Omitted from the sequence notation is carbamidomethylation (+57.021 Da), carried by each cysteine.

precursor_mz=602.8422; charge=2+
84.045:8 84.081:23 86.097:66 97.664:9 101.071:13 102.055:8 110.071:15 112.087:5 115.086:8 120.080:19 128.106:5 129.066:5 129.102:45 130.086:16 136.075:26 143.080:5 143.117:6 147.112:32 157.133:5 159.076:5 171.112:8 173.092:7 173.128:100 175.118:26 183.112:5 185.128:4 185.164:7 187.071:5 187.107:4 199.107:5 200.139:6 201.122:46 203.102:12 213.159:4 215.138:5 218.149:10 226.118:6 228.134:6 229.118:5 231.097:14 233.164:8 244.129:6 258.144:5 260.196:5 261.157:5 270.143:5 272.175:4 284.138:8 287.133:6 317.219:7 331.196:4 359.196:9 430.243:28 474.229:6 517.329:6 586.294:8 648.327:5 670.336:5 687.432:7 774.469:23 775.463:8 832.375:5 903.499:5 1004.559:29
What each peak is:
| m/z | ion |
|---|---|
| 147.112 | y1 |
| 218.149 | y2 |
| 317.219 | y3 |
| 517.329 | y5 |
| 687.432 | y7 |
| 774.469 | y8 |
| 1004.559 | y10 |
| 201.122 | b2 |
| 129.102 | y1-H2O |
| 130.086 | y1-NH3 |
| 200.139 | y2-H2O |
| 183.112 | b2-H2O |
| 670.336 | b7-H2O |
| 173.128 | a2 |
| 143.117 | internal GI-CO |
| 171.112 | internal GI |
| 203.102 | internal TE-CO |
| 215.138 | internal IT |
| 231.097 | internal TE |
| 258.144 | internal SGI |
| 84.045 | imm(E-H2O) |
| 84.081 | imm(K-NH3) |
| 86.097 | imm(L/I) |
| 102.055 | imm(E) |
Plausible peptides:
  TVTESGITVVAK | 99%
Modified residues: none
Formula: C52H93N13O19
Mass error: -1.0 ppm
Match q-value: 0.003
Observed mass: 1203.670 Da
Termini: one end was not made by the enzyme
Residues whose order the peaks leave open: T1-V2, T3-E4, G6-I7, T8-V9

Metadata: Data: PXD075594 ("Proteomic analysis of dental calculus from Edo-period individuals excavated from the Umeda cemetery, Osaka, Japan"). Experimental condition: organism: Homo sapiens; material: dental calculus (archaeological). The digestion used trypsin. Acquisition: HCD on Q Exactive Plus.